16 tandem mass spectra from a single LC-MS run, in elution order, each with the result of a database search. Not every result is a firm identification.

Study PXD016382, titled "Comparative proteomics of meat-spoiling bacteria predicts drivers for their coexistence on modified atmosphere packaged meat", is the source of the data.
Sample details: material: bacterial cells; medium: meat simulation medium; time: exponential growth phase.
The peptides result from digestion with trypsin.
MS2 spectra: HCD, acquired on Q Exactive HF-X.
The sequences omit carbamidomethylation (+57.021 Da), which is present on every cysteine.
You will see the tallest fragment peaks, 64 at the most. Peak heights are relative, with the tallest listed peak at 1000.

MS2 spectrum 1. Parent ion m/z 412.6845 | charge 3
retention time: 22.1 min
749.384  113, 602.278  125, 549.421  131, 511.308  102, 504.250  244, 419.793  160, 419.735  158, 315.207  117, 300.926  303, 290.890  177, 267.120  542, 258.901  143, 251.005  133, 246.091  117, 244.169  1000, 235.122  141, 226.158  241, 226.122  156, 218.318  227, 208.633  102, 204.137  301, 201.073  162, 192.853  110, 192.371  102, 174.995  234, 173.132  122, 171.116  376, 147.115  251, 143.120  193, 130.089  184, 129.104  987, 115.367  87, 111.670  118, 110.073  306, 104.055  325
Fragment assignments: nothing assigned
Possible peptides: none found
Measured neutral mass: 1235.032 Da

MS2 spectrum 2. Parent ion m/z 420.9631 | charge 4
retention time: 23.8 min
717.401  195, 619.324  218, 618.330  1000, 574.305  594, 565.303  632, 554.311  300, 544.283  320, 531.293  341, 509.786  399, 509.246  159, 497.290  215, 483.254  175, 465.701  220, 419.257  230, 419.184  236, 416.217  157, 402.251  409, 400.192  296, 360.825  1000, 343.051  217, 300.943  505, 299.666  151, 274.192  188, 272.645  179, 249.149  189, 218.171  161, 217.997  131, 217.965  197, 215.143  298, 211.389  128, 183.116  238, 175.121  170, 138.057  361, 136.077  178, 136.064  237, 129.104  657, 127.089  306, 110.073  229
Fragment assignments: nothing assigned
Possible peptides: not identified
Measured neutral mass: 1679.823 Da

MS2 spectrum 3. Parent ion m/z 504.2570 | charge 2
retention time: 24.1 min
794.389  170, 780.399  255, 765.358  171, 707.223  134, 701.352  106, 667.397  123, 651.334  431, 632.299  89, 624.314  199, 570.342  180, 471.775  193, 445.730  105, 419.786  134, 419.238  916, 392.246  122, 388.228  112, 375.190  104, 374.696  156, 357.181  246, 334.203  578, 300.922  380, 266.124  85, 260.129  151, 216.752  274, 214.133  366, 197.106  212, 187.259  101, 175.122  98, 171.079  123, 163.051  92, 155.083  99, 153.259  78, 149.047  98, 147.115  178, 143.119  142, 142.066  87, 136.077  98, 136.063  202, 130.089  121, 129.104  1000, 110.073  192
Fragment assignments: nothing assigned
Possible peptides: no peptide assigned
Measured neutral mass: 1006.499 Da

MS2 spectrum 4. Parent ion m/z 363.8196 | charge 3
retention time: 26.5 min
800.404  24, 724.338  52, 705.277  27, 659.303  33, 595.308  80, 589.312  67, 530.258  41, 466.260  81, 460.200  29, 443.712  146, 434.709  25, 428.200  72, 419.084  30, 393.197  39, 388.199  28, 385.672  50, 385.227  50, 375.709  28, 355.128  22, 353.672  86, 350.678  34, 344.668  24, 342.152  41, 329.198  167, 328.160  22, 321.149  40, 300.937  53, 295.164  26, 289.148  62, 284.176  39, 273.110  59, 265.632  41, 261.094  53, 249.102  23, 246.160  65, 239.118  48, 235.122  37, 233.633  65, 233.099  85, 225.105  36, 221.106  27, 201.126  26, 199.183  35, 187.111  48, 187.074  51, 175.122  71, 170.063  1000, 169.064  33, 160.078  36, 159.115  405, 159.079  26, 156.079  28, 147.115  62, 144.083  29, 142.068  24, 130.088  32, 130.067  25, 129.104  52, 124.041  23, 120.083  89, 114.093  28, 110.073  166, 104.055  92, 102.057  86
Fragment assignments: nothing assigned
Possible peptides: no confident match
Measured neutral mass: 1088.437 Da

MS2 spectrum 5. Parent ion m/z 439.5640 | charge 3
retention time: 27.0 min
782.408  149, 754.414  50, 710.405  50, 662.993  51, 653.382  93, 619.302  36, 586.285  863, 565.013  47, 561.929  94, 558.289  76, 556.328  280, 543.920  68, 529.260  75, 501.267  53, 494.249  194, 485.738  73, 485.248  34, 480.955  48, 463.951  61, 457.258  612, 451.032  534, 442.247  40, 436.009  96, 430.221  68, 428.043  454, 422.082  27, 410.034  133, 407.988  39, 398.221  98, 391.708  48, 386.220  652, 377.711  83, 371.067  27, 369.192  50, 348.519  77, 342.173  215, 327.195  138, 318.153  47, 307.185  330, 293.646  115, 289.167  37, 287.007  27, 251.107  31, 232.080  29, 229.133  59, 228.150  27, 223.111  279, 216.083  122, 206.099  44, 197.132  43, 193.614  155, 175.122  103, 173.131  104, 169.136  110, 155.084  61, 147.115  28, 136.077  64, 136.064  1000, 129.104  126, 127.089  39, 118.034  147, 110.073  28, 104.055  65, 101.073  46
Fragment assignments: nothing assigned
Possible peptides: unassigned
Measured neutral mass: 1315.670 Da

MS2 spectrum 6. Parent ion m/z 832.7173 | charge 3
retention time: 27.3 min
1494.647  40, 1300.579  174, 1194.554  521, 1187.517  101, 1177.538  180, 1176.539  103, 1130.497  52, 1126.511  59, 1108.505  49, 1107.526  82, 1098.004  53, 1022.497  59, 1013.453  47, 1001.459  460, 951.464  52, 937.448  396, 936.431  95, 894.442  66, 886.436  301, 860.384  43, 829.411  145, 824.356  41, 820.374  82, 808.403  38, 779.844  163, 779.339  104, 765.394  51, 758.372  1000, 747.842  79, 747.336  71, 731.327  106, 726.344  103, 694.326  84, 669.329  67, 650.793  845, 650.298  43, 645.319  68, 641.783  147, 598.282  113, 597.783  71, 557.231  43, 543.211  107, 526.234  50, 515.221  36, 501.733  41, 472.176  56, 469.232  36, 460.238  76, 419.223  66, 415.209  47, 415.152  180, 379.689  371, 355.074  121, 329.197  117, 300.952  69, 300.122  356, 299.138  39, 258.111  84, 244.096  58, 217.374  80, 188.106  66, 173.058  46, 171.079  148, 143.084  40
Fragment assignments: nothing assigned
Possible peptides: unknown
Measured neutral mass: 2495.130 Da

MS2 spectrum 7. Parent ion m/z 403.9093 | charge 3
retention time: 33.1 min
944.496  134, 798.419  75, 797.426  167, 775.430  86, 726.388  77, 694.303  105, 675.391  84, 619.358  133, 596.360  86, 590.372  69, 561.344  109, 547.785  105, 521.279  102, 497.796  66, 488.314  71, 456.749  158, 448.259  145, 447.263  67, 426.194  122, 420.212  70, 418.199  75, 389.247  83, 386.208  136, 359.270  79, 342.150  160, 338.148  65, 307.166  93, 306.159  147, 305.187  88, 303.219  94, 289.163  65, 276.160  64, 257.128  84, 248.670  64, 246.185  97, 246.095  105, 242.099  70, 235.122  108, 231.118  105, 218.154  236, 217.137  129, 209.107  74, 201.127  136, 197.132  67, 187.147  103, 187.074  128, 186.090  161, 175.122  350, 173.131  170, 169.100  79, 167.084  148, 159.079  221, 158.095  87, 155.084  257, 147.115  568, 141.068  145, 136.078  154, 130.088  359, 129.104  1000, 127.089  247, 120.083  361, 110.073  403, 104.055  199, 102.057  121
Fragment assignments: nothing assigned
Possible peptides: no reliable match
Measured neutral mass: 1208.706 Da

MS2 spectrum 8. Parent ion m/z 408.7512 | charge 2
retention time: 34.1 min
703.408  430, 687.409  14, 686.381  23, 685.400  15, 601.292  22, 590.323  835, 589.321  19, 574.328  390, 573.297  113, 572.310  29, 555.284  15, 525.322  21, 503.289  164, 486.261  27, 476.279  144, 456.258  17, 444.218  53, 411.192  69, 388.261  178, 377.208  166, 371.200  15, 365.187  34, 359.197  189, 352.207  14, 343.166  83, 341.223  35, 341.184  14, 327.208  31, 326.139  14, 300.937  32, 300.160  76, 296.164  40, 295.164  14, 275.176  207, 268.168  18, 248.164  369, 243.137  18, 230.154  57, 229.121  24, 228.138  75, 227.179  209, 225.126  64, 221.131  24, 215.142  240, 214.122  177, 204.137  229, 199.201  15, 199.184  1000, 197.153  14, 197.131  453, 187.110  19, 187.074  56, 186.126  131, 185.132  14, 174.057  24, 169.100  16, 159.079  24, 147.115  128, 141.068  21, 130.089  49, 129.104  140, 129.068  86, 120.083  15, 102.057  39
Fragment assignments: 147.115 y1 +K | 248.164 y2 +T | 377.208 y3 +E | 476.279 y4 +V | 590.323 y5 +N | 703.408 y6 +L | 352.207 y6²⁺ | 227.179 b2 +LL | 341.223 b3 +N | 129.104 y1-H2O | 130.089 y1-NH3 | 230.154 y2-H2O | 359.197 y3-H2O | 572.310 y5-H2O | 573.297 y5-NH3 | 685.400 y6-H2O | 686.381 y6-NH3 | 199.184 a2 | 186.126 NV-CO internal | 214.122 NV internal | 228.138 LN internal | 229.121 VE internal | 327.208 LNV internal | 343.166 NVE internal | 444.218 NVET internal | 102.057 imm. E
Possible peptides:
1) LLNVETK: probable, 95%
Measured neutral mass: 815.488 Da

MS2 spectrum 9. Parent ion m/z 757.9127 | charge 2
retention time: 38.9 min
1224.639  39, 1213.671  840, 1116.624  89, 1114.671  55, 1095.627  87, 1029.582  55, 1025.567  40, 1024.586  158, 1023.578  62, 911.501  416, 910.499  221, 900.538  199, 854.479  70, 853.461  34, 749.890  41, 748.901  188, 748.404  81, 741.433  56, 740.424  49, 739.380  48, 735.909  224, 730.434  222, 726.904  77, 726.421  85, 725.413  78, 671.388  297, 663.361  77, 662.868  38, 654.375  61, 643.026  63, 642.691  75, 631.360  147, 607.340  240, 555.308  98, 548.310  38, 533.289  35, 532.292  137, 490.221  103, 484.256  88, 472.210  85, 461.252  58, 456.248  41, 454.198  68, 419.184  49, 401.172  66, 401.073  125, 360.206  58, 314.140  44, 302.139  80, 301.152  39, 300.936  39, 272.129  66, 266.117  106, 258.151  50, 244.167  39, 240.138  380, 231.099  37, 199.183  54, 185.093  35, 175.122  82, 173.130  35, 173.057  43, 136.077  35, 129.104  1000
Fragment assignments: nothing assigned
Possible peptides: no confident match
Measured neutral mass: 1513.811 Da

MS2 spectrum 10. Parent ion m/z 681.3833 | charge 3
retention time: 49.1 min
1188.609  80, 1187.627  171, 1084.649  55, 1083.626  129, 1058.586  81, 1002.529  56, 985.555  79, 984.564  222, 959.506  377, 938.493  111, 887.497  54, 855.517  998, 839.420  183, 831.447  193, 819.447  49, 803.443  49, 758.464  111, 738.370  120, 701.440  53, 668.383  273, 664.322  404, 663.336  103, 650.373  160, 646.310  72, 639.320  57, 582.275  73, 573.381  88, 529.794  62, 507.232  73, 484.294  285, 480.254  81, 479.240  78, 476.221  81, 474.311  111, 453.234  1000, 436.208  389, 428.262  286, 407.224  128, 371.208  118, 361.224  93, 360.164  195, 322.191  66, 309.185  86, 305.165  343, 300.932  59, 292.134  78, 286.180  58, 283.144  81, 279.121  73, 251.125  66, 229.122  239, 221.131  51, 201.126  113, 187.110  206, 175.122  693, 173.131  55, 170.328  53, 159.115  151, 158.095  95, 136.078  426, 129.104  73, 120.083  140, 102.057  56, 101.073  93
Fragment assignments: nothing assigned
Possible peptides: no reliable match
Measured neutral mass: 2041.128 Da

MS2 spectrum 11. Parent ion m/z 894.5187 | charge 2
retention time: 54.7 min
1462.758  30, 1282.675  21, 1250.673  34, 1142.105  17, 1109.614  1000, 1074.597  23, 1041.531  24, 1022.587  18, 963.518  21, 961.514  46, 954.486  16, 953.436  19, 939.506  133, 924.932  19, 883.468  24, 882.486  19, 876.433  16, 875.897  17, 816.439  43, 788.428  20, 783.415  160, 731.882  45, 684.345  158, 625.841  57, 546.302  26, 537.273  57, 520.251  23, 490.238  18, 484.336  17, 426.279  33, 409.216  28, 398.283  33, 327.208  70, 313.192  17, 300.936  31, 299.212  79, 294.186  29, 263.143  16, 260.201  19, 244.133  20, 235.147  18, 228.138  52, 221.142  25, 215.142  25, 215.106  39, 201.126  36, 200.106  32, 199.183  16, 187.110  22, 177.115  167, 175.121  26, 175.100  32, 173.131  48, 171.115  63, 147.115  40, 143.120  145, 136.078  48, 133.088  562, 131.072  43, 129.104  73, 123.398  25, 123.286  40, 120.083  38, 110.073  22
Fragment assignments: nothing assigned
Possible peptides: no reliable match
Measured neutral mass: 1787.023 Da

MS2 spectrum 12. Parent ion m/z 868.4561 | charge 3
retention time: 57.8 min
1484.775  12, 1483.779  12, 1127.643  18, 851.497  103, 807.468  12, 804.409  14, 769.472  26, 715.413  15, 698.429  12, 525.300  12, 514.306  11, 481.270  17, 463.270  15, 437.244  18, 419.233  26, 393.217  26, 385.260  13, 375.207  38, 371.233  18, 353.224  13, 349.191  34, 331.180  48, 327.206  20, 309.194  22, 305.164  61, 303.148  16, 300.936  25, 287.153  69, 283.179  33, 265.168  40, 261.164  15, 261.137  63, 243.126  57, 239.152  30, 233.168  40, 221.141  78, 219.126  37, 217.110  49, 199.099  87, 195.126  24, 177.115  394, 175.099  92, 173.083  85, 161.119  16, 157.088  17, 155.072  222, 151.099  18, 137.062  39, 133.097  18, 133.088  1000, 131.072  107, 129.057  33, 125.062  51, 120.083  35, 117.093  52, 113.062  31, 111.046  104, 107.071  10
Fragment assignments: nothing assigned
Possible peptides: no confident match
Measured neutral mass: 2602.346 Da

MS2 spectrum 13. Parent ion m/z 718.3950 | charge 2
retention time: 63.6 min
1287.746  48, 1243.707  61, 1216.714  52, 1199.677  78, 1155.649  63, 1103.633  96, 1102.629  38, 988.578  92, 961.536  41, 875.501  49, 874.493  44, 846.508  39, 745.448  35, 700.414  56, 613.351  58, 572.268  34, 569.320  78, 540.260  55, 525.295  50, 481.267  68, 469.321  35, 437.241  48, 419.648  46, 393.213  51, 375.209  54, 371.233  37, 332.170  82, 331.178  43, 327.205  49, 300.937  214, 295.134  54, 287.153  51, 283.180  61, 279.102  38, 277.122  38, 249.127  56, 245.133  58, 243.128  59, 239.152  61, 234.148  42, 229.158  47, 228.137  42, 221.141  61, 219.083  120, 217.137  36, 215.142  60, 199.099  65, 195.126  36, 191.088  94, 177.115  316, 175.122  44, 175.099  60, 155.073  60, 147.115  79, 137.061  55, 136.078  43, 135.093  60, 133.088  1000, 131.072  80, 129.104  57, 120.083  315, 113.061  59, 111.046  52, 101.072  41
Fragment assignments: nothing assigned
Possible peptides: unidentified
Measured neutral mass: 1434.775 Da

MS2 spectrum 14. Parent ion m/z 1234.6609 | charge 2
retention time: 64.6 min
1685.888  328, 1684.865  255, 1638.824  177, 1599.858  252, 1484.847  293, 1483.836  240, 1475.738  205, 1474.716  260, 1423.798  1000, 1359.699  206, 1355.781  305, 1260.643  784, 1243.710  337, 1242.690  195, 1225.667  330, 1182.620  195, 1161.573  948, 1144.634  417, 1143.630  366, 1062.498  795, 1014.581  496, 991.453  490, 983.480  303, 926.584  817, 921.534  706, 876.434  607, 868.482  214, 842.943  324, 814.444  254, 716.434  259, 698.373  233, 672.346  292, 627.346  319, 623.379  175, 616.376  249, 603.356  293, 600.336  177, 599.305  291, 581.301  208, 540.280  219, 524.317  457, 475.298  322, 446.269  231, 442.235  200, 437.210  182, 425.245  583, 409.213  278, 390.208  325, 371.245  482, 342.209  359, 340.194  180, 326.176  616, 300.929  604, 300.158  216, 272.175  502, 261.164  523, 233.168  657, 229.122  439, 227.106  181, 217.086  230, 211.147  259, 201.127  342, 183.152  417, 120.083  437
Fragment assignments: nothing assigned
Possible peptides: no peptide assigned
Measured neutral mass: 2467.307 Da

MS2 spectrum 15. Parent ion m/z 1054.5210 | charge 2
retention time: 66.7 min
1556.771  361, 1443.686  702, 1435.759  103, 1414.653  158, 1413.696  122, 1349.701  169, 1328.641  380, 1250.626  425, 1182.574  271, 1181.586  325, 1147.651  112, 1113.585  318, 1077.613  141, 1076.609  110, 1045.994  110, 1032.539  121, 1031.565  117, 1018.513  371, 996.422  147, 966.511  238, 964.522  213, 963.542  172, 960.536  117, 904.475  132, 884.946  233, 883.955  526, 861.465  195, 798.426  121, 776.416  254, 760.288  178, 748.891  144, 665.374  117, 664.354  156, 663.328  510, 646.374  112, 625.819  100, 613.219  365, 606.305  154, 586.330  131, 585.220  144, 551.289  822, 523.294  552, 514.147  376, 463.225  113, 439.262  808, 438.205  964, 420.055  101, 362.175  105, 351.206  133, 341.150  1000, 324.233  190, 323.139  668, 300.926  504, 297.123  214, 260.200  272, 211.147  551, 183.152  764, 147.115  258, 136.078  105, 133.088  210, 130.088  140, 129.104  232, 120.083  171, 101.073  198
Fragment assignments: nothing assigned
Possible peptides: no reliable match
Measured neutral mass: 2107.027 Da

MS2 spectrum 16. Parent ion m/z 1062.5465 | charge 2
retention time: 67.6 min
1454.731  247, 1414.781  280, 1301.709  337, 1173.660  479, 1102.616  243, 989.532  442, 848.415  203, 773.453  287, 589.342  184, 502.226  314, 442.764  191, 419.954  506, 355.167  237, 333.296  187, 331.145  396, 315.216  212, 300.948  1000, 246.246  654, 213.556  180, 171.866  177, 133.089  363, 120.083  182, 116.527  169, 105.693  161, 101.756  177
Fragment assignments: 589.342 y5 | 773.453 y7 +AL | 989.532 y9 +TD | 1102.616 y10 +I | 1173.660 y11 +A | 1301.709 y12 +Q | 1414.781 y13 +I | 331.145 b3 +MAQ
Possible peptides:
1) MAQMTM(+15.99)IQAITDALATELR: favoured, 70%
2) MAQM(+15.99)TMIQAITDALATELR: outside chance, 20%
Measured neutral mass: 2123.078 Da